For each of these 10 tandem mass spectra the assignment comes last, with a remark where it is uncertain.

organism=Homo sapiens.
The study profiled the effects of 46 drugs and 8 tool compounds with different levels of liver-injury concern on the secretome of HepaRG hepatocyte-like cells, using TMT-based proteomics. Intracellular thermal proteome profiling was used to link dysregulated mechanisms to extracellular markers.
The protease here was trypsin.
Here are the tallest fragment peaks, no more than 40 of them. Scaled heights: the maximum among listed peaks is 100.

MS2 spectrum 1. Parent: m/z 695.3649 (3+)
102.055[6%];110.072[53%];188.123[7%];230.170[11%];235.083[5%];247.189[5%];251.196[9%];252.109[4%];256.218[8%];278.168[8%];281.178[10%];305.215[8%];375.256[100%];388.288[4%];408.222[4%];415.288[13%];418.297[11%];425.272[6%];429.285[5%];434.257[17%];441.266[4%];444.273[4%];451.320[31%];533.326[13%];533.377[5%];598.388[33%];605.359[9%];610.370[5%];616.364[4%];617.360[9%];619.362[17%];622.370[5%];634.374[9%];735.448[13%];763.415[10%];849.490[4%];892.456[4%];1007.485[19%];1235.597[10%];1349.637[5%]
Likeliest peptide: (tmtpro)-EVTEEDLN(deam)NHFK(tmtpro), strong
Elemental formula: C79[13C]14H144N18[15N]4O31 | Calculated monoisotopic mass: 2083.0719 Da | Bonds covered: 10 of 11 | Observed mass: 2083.073 Da
Fragment matches: 451.320 [y1]; 598.388 [y2]; 735.448 [y3]; 849.490 [y4]; 434.257 [b1]; 533.326 [b2]; 634.374 [b3]; 763.415 [b4]; 892.456 [b5]; 1007.485 [b6]; 1235.597 [b8]; 1349.637 [b9]; 616.364 [b3-H2O]; 252.109 [int(NH)]; 102.055 [Imm-E]; 110.072 [Imm-H]; 305.215 [cleaved tag]

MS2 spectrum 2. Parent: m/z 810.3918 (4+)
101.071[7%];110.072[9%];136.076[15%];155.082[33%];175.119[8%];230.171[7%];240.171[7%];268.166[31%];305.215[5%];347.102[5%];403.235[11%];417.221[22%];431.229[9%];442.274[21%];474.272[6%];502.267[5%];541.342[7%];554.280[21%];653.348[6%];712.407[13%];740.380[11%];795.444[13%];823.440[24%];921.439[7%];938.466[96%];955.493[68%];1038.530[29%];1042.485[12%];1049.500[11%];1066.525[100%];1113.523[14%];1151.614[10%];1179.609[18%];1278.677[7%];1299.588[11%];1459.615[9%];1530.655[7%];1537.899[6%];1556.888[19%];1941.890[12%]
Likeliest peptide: (tmtpro)-HVNGQ(-nh3)DQIVPGLYAC(cam)GEAAC(cam)ASVHGANR, moderate or (tmtpro)-HVN(-nh3)GQDQIVPGLYAC(cam)GEAAC(cam)ASVHGANR, very weak
Localization is not certain.
Observed mass: 3237.538 Da
Fragment matches, taking the likeliest candidate: 175.119 [y1]; 417.221 [y4]; 554.280 [y5]; 653.348 [y6]; 740.380 [y7]; 1042.485 [y10]; 1113.523 [y11]; 1299.588 [y13]; 1459.615 [y14]; 1530.655 [y15]; 442.274 [b1]; 541.342 [b2]; 712.407 [b4]; 823.440 [b5]; 938.466 [b6]; 1066.525 [b7]; 1179.609 [b8]; 1278.677 [b9]; 921.439 [b6-NH3]; 1049.500 [b7-NH3]; 795.444 [a5]; 1038.530 [a7]; 1151.614 [a8]; 155.082 [int(PG)]; 268.166 [int(PGL)]; 347.102 [int(C(cam)GE)]; 431.229 [int(PGLY)]; 502.267 [int(PGLYA)]; 101.071 [Imm-Q]; 110.072 [Imm-H]; 136.076 [Imm-Y]; 305.215 [cleaved tag]

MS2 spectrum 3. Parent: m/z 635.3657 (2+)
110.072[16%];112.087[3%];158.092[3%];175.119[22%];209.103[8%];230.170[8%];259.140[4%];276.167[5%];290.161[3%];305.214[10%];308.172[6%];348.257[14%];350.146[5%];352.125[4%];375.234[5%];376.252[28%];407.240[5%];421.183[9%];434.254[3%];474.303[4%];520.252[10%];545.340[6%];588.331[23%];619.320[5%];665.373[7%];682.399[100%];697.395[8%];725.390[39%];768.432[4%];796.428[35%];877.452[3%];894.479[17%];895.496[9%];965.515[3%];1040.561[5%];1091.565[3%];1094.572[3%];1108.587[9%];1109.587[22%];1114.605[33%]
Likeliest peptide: (tmtpro)-APN(deam)HAVVTR, very strong
Elemental formula: C49[13C]7H93N15[15N]2O16 | Calculated monoisotopic mass: 1268.7162 Da | Bonds covered: 7 of 8 | Observed mass: 1268.717 Da
Fragment matches: 175.119 [y1]; 276.167 [y2]; 375.234 [y3]; 474.303 [y4]; 545.340 [y5]; 682.399 [y6]; 894.479 [y8]; 376.252 [b1]; 588.331 [b3]; 725.390 [b4]; 796.428 [b5]; 895.496 [b6]; 158.092 [y1-NH3]; 259.140 [y2-NH3]; 665.373 [y6-NH3]; 877.452 [y8-NH3]; 348.257 [a1]; 697.395 [a4]; 768.432 [a5]; 209.103 [int(HA)]; 308.172 [int(HAV)]; 350.146 [int(PN(deam)H)]; 407.240 [int(HAVV)]; 421.183 [int(PN(deam)HA)]; 520.252 [int(PN(deam)HAV)]; 619.320 [int(PN(deam)HAVV)]; 110.072 [Imm-H]; 112.087 [Imm-R-NH3]; 305.214 [cleaved tag]

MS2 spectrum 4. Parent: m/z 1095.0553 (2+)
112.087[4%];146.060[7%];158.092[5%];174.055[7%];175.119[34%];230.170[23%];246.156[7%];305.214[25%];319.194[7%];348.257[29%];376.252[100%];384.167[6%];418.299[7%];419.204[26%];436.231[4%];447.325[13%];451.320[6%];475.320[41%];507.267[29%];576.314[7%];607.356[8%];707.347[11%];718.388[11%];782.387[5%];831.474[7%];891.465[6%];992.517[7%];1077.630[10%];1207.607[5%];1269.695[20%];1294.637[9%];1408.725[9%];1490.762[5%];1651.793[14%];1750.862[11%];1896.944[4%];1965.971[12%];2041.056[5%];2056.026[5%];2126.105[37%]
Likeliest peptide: (tmtpro)-AVC(cam)M(ox)LSNTTAIAEAW(kyn)AR, strong
Elemental formula: C86[13C]7H154N24[15N]2O30S2 | Calculated monoisotopic mass: 2188.0941 Da | Bonds covered: 12 of 16 | Observed mass: 2188.096 Da
Fragment matches: 175.119 [y1]; 246.156 [y2]; 436.231 [y3]; 507.267 [y4]; 707.347 [y6]; 891.465 [y8]; 992.517 [y9]; 1207.607 [y11]; 1294.637 [y12]; 376.252 [b1]; 475.320 [b2]; 782.387 [b4]; 158.092 [y1-NH3]; 419.204 [y3-NH3]; 1490.762 [y14-CH4SO]; 718.388 [b4-CH4SO]; 831.474 [b5-CH4SO]; 348.257 [a1]; 447.325 [a2]; 607.356 [a3]; 112.087 [Imm-R-NH3]; 305.214 [cleaved tag]

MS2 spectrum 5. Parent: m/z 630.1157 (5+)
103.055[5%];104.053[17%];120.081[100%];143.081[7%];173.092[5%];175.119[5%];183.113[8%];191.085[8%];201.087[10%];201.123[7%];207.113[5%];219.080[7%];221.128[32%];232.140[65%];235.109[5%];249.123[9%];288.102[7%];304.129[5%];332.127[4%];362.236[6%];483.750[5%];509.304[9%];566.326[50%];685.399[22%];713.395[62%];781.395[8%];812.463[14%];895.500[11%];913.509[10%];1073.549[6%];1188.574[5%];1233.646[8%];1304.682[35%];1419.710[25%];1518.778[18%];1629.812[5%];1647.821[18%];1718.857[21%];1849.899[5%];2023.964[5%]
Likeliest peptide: (tmtpro)-GFGFVC(cam)FSSPEEATK(tmtpro)AVTEM(ox)N(deam)GR, strong
Elemental formula: C125[13C]14H214N30[15N]4O44S2 | Calculated monoisotopic mass: 3145.5346 Da | Bonds covered: 7 of 22 | Observed mass: 3145.542 Da
Fragment matches: 175.119 [y1]; 232.140 [y2]; 362.236 [b1]; 509.304 [b2]; 566.326 [b3]; 713.395 [b4]; 812.463 [b5]; 1188.574 [b8-H2O]; 685.399 [a4]; 173.092 [int(AT)]; 183.113 [int(VT-H2O)]; 201.087 [int(EA)]; 201.123 [int(VT)]; 207.113 [int(FS-CO)]; 235.109 [int(FS)]; 104.053 [Imm-M]; 120.081 [Imm-F]

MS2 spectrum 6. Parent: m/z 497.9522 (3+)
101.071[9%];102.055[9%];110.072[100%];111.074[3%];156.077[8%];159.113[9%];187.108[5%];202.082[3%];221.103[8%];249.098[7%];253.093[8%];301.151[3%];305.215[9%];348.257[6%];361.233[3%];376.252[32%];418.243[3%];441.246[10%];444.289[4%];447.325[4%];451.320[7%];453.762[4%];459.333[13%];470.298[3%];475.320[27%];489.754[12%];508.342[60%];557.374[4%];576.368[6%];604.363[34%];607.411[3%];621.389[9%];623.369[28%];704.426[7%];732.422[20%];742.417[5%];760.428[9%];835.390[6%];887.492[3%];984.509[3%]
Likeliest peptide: (tmtpro)-AVEQHN(deam)GK(tmtpro), very strong
Elemental formula: C52[13C]14H108N14[15N]4O20 | Calculated monoisotopic mass: 1490.8338 Da | Bonds covered: 7 of 7 | Observed mass: 1490.835 Da
Fragment matches: 451.320 [y1]; 508.342 [y2]; 623.369 [y3]; 760.428 [y4]; 376.252 [b1]; 475.320 [b2]; 604.363 [b3]; 732.422 [b4]; 984.509 [b6]; 742.417 [y4-H2O]; 348.257 [a1]; 447.325 [a2]; 576.368 [a3]; 704.426 [a4]; 253.093 [int(HN(deam))]; 101.071 [Imm-Q]; 102.055 [Imm-E]; 110.072 [Imm-H]; 305.215 [cleaved tag]; 111.074 [Imm-H 13C]

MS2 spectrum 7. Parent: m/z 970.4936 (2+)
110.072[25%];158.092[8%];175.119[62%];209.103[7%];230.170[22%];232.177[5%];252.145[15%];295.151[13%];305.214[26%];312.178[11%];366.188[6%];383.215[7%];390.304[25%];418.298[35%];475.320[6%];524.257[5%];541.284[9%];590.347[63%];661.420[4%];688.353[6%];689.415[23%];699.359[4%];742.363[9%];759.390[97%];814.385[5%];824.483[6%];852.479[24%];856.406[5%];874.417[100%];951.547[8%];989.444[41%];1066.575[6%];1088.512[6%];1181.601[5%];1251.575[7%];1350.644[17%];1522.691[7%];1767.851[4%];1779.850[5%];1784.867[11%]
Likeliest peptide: (tmtpro)-LGDVYVN(deam)DAFGTAHR, very strong
Elemental formula: C80[13C]7H131N21[15N]2O27 | Calculated monoisotopic mass: 1938.9760 Da | Bonds covered: 13 of 14 | Observed mass: 1938.973 Da
Fragment matches: 175.119 [y1]; 312.178 [y2]; 383.215 [y3]; 541.284 [y5]; 688.353 [y6]; 759.390 [y7]; 874.417 [y8]; 989.444 [y9]; 1088.512 [y10]; 1251.575 [y11]; 1350.644 [y12]; 1522.691 [y14]; 418.298 [b1]; 475.320 [b2]; 590.347 [b3]; 689.415 [b4]; 852.479 [b5]; 951.547 [b6]; 1066.575 [b7]; 1181.601 [b8]; 158.092 [y1-NH3]; 295.151 [y2-NH3]; 366.188 [y3-NH3]; 524.257 [y5-NH3]; 742.363 [y7-NH3]; 856.406 [y8-H2O]; 390.304 [a1]; 661.420 [a4]; 824.483 [a5]; 209.103 [int(AH)]; 110.072 [Imm-H]; 305.214 [cleaved tag]

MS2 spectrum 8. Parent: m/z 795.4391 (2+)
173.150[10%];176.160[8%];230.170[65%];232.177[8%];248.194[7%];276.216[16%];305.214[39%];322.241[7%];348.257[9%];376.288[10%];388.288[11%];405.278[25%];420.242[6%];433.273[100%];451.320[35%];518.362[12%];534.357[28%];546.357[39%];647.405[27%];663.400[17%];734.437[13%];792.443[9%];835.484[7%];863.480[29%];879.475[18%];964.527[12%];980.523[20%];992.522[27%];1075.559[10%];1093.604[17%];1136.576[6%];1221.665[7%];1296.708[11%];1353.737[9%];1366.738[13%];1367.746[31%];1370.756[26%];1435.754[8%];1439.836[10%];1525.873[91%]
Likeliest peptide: (tmtpro)-QLTSEEM(ox)K(tmtpro), very strong
Elemental formula: C55[13C]14H118N12[15N]4O23S | Calculated monoisotopic mass: 1588.8628 Da | Bonds covered: 7 of 7 | Observed mass: 1588.864 Da
Fragment matches: 451.320 [y1]; 433.273 [b1]; 546.357 [b2]; 647.405 [b3]; 734.437 [b4]; 863.480 [b5]; 992.522 [b6]; 534.357 [y2-CH4SO]; 663.400 [y3-CH4SO]; 792.443 [y4-CH4SO]; 879.475 [y5-CH4SO]; 980.523 [y6-CH4SO]; 1093.604 [y7-CH4SO]; 1075.559 [b7-CH4SO]; 405.278 [a1]; 518.362 [a2]; 835.484 [a5]; 964.527 [a6]; 305.214 [cleaved tag]

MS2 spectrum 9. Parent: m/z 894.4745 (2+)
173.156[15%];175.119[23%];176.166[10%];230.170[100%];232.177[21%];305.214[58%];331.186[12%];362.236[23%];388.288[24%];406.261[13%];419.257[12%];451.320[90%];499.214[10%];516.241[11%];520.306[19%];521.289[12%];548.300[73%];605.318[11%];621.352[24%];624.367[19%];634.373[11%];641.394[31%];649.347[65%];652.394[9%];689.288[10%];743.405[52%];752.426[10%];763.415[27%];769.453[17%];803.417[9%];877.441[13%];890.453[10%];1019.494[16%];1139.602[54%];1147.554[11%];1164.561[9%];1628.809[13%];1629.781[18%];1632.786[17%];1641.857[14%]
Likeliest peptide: (tmtpro)-GGETPGSEQW(kyn)K(tmtpro), strong
Elemental formula: C65[13C]14H124N16[15N]4O26 | Calculated monoisotopic mass: 1786.9347 Da | Bonds covered: 9 of 10 | Observed mass: 1786.934 Da
Fragment matches: 451.320 [y1]; 641.394 [y2]; 769.453 [y3]; 1139.602 [y7]; 362.236 [b1]; 419.257 [b2]; 548.300 [b3]; 649.347 [b4]; 803.417 [b6]; 890.453 [b7]; 1019.494 [b8]; 1147.554 [b9]; 624.367 [y2-NH3]; 752.426 [y3-NH3]; 520.306 [a3]; 621.352 [a4]; 499.214 [int(PGSEQ)]; 689.288 [int(PGSEQW(kyn))]; 305.214 [cleaved tag]

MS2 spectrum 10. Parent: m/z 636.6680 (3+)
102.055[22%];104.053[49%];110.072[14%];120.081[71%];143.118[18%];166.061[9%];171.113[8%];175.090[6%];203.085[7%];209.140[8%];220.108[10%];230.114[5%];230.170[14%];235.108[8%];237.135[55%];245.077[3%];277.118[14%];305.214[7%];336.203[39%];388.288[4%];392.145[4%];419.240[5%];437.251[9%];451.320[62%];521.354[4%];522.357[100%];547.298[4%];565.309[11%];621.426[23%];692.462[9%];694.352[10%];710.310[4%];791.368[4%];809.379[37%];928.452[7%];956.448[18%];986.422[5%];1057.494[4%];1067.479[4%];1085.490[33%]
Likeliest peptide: VHVTQEDFEMAVAK(tmtpro), very strong
Elemental formula: C78[13C]7H135N19[15N]2O26S | Calculated monoisotopic mass: 1906.9783 Da | Bonds covered: 12 of 13 | Observed mass: 1906.982 Da
Fragment matches: 451.320 [y1]; 522.357 [y2]; 621.426 [y3]; 692.462 [y4]; 237.135 [b2]; 336.203 [b3]; 437.251 [b4]; 565.309 [b5]; 694.352 [b6]; 809.379 [b7]; 956.448 [b8]; 1085.490 [b9]; 419.240 [b4-H2O]; 547.298 [b5-H2O]; 791.368 [b7-H2O]; 1067.479 [b9-H2O]; 209.140 [a2]; 928.452 [a8]; 1057.494 [a9]; 143.118 [int(AV-CO)]; 171.113 [int(AV)]; 175.090 [int(MA-CO)]; 203.085 [int(MA)]; 230.114 [int(TQ)]; 245.077 [int(ED)]; 277.118 [int(FE)]; 392.145 [int(EDF)]; 102.055 [Imm-E]; 104.053 [Imm-M]; 110.072 [Imm-H]; 120.081 [Imm-F]; 305.214 [cleaved tag]